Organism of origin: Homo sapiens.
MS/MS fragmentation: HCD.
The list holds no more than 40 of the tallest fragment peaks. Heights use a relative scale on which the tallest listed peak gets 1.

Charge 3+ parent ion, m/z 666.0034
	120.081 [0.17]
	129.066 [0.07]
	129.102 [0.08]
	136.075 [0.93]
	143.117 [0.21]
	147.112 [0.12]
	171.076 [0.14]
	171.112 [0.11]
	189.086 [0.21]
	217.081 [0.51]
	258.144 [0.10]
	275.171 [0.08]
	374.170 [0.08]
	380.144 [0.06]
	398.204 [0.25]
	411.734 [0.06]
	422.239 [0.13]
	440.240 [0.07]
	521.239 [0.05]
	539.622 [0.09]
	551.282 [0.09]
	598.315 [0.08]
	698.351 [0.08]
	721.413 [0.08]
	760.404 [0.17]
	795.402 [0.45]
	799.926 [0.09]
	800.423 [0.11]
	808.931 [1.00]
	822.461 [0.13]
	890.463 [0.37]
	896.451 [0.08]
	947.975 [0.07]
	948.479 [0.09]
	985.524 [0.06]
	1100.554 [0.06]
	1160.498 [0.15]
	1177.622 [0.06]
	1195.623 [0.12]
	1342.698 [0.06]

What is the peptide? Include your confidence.
TDYPWRPALTPFEFQK [almost certain]

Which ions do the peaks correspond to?
808.931: y13²⁺, 136.075: imm Y, 217.081: b2, 795.402: y6, 890.463: y14²⁺, 398.204: y6²⁺, 189.086: a2, 120.081: imm F, 760.404: y12²⁺, 422.239: y3, 147.112: y1, 800.423: y13-NH3²⁺, 258.144: y2-NH3, 948.479: y15²⁺ iso1, 799.926: y13-H2O²⁺, 539.622: y13³⁺, 551.282: y4, 374.170: internal-PFE, 698.351: y5, 275.171: y2, 896.451: y7, 721.413: internal-PWRPAL, 129.102: y1-H2O, 947.975: y15²⁺, 440.240: internal-PWR, 1177.622: y10, 1100.554: b9, 380.144: b3, 521.239: internal-PFEF